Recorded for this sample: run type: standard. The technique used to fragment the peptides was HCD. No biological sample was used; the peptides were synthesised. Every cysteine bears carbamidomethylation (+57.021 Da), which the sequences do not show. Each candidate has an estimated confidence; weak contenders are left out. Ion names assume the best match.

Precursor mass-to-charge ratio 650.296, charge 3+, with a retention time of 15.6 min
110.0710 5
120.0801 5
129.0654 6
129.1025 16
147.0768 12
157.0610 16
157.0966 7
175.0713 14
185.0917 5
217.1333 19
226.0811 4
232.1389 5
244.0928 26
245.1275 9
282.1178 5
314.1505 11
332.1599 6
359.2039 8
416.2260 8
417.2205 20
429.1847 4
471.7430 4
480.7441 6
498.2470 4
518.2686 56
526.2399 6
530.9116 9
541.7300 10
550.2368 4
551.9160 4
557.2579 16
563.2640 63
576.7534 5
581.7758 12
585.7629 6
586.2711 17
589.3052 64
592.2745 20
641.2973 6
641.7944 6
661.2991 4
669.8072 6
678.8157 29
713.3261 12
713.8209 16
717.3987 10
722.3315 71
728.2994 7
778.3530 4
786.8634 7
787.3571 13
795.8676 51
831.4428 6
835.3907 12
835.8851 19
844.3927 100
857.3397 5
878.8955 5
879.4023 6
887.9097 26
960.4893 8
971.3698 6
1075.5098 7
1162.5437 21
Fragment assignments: 232.1389: y2, 417.2205: y4, 518.2686: y5, 589.3052: y6, 717.3987: y7, 359.2039: y7++, 831.4428: y8, 416.2260: y8++, 960.4893: y9, 480.7441: y9++, 1075.5098: y10, 1162.5437: y11, 581.7758: y11++, 678.8157: y13++, 722.3315: y14++, 795.8676: y15++, 844.3927: y16++, 563.2640: y16+++, 887.9097: y17++, 592.2745: y17+++, 175.0713: b2, 471.7430: y9-H2O++, 641.2973: y12-H2O++, 641.7944: y12-NH3++, 669.8072: y13-H2O++, 713.3261: y14-H2O++, 713.8209: y14-NH3++, 786.8634: y15-H2O++, 787.3571: y15-NH3++, 835.3907: y16-H2O++, 835.8851: y16-NH3++, 879.4023: y17-NH3++, 157.0610: b2-H2O, 244.0928: b3-H2O, 147.0768: a2, 157.0966: int. SP-CO, 185.0917: int. SP, 217.1333: int. PF-CO, 245.1275: int. PF, 282.1178: int. SGH, 314.1505: int. SPF-H2O, 332.1599: int. SPF, 429.1847: int. FSGH, 526.2399: int. PFSGH, 110.0710: imm H, 120.0801: imm F
Hits:
- SSSPFSGHSDENKATGQGR (0.99)
Calculated mass: 1947.8671 Da; Intensity explained: 86%; Backbone bonds with an ion: 14 of 18; Observed mass: 1947.866 Da; Order taken from the database: G7-H8, G16-Q17, G18-R19